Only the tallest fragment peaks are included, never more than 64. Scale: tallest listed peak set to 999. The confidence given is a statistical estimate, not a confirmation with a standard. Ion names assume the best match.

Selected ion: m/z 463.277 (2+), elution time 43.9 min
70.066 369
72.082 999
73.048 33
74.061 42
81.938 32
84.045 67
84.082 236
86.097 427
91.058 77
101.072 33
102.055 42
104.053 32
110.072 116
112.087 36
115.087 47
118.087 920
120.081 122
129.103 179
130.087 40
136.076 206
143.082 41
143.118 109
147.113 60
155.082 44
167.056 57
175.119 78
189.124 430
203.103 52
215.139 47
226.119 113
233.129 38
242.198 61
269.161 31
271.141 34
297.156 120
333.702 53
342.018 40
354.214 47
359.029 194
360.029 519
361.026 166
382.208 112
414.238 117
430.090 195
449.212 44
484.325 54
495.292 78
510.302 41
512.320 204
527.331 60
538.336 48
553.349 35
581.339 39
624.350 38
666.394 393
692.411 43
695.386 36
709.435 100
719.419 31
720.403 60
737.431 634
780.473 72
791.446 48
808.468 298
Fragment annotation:
118.09: y1
189.12: y2
414.24: y5
512.32: b5
666.39: b7
333.70: b7++
737.43: b8
808.47: b9
382.21: b4-NH3
495.29: b5-NH3
719.42: b8-H2O
720.40: b8-NH3
791.45: b9-NH3
484.33: a5
709.44: a8
780.47: a9
115.09: int. AA-CO
143.08: int. AA
155.08: int. PG
226.12: int. PGA
271.14: int. GVN
297.16: int. PGAA
70.07: imm P
72.08: imm V
84.08: imm K-NH3
86.10: imm L/I
Match: KGVNLPGAAV
Probability correct: 0.60
Observed mass: 924.539 Da

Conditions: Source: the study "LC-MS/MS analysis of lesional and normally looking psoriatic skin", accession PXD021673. The material is from Homo sapiens. Sample details: material: healthy skin; clinical group: healthy volunteer. Protease: trypsin. How were the spectra acquired? On Q Exactive, using HCD.